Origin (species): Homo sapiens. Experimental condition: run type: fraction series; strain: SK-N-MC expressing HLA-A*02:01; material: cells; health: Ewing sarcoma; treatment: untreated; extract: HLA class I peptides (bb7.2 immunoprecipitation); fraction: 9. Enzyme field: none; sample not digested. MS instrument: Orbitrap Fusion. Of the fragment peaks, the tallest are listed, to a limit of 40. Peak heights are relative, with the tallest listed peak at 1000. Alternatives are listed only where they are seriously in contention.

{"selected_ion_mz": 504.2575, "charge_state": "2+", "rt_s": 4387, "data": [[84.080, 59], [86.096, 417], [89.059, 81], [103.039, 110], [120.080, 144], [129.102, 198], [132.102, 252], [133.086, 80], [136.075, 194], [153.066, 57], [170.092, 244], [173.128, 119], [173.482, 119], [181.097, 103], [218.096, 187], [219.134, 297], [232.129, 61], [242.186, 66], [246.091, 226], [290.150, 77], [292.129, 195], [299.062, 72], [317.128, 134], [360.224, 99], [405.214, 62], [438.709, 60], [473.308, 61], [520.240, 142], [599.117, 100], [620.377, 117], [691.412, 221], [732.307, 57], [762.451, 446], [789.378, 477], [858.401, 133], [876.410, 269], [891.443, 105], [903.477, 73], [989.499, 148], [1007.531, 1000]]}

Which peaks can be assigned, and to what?
132.102 y1 +I, 219.134 y2 +S, 292.129 b2 +YQ, 405.214 b3 +L, 520.240 b4 +D, 789.378 b7 +PTA, 876.410 b8 +S, 858.401 b8-H2O, 86.096 imm(L/I), 136.075 imm(Y)

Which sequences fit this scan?
YQLDPTASI [high, 99%]
Probably co-isolated: NMAAFLKNV [z=2] - 232.129 y2, 246.091 b2, 317.128 b3, 360.224 y3, 473.308 y4, 620.377 y5, 691.412 y6, 762.451 y7